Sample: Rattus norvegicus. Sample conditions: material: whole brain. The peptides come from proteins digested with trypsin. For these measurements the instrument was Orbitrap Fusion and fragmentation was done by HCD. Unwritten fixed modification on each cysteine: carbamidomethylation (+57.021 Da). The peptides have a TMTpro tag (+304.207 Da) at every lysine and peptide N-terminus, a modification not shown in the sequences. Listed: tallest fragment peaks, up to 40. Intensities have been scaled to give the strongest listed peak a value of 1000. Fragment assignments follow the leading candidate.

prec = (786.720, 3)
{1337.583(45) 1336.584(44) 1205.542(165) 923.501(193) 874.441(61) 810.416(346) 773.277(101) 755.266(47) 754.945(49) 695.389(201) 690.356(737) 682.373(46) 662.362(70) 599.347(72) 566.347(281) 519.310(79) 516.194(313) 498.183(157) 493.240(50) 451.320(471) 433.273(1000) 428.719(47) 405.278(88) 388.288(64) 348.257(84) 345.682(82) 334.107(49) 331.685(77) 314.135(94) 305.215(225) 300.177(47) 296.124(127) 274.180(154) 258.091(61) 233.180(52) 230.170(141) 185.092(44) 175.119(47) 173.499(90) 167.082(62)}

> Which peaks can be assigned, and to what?
451.320 y1; 566.347 y2; 695.389 y3; 810.416 y4; 923.501 y5; 433.273 b1; 690.356 b3; 874.441 b5; 1205.542 b8; 1336.584 b9; 405.278 a1; 662.362 a3; 167.082 int PS-H2O; 185.092 int PS; 258.091 int PC; 296.124 int PSE-H2O; 314.135 int PSE; 334.107 int SDM; 516.194 int PSESD; 305.215 intact tag; 1337.583 b9 13C

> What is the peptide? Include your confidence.
1) QPCPSESDMVIDEDK [99%]

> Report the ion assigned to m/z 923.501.
m/z 923.501 is assigned as y5, that is, the last 5 residues (IDEDK), charge 1+.

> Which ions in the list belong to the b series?
b1, b3, b5, b8 and b9.

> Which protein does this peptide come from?
PC4 and SFRS1-interacting protein (Psip1, Q812D1), residues 201 to 215.

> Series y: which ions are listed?
y1, y2, y3, y4 and y5.